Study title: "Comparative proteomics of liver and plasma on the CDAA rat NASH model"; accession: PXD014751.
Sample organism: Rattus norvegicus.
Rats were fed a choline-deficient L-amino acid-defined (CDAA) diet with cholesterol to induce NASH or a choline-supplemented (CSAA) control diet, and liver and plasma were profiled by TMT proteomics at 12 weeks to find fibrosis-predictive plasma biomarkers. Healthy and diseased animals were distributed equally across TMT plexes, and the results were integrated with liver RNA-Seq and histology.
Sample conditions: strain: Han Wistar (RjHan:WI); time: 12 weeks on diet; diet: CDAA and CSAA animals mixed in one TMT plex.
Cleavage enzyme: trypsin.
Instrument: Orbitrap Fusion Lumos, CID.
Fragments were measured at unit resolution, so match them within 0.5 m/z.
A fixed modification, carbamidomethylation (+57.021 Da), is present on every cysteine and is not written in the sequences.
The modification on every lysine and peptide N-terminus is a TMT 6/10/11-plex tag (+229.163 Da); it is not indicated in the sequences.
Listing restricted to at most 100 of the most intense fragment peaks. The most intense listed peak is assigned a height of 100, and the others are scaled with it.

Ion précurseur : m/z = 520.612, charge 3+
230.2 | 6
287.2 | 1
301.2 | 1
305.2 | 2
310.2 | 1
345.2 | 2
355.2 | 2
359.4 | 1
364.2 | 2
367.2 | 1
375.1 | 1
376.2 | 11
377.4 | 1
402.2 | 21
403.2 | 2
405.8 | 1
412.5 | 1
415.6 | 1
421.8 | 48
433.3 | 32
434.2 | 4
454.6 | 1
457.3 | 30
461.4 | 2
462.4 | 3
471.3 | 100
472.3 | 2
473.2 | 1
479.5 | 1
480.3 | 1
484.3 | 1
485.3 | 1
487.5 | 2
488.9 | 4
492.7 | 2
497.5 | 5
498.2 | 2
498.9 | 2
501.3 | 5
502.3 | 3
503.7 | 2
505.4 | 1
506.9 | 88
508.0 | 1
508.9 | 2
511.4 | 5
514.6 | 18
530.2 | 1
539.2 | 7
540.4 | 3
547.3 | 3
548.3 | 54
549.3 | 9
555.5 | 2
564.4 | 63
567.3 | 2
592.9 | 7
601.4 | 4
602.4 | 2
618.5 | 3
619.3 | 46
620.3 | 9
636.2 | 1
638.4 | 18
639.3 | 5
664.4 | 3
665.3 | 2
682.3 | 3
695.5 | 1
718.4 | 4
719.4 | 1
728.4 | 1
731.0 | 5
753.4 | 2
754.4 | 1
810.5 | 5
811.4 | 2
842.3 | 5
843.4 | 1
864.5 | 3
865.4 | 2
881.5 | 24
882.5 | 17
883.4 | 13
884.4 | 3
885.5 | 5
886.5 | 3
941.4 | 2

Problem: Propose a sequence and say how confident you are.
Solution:
#1 HLSCDVADGK, probability 99%

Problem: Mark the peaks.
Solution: 376.2: y1 +K; 433.3: y2 +G; 548.3: y3 +D; 619.3: y4 +A; 718.4: y5 +V; 567.3: b3 +HLS; 842.3: b5 +CD; 421.8: b5^2+; 471.3: b6^2+ +V; 506.9: b7^2+ +A; 564.4: b8^2+ +D; 592.9: b9^2+ +G; 601.4: y4-H2O; 539.2: a3; 514.6: precursor-H2O^3+; 377.4: y1 13C; 434.2: y2 13C; 602.4: y4-H2O 13C; 620.3: y4 13C; 719.4: y5 13C; 843.4: b5 13C

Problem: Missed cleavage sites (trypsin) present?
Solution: There are none.